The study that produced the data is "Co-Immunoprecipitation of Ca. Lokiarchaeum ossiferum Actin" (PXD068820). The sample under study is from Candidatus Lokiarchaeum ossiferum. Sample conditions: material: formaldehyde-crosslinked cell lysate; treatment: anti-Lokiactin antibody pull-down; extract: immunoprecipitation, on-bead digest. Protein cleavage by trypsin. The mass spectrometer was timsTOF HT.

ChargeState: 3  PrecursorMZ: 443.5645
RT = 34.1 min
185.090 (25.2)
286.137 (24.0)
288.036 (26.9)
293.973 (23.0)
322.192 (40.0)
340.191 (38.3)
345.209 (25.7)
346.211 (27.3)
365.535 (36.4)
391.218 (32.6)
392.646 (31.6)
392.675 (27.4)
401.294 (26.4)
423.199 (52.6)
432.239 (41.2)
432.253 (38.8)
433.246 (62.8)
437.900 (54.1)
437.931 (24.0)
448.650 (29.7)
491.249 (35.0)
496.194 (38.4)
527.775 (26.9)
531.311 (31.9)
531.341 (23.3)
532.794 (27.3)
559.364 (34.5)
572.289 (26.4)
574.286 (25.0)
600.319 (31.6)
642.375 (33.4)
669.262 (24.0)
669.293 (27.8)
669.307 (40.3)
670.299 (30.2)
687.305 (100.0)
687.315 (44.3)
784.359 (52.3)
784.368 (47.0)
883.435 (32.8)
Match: TYHIGDPLSPTK (prob. 0.99)
Molecular formula: C60H93N15O19
Calculated monoisotopic mass: 1327.6772 Da
Precursor mass error: -4.2 ppm
Share of listed intensity explained: 27%
Backbone bonds with an ion: 6 of 11
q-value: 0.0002
Protein: GTP-binding protein (NEF87_001487, A0ABY6HS36)
Position in protein: 29-40
Protein's organism: Candidatus Lokiarchaeum
Residues the ladder does not order: T1-Y2, H3-G5, P10-K12
Ion assignments:
345.209,y3
432.239,y4
642.375,y6
532.794,y10++
572.289,b5
687.305,b6
784.359,b7
392.675,b7++
669.293,b6-H2O
286.137,int IGD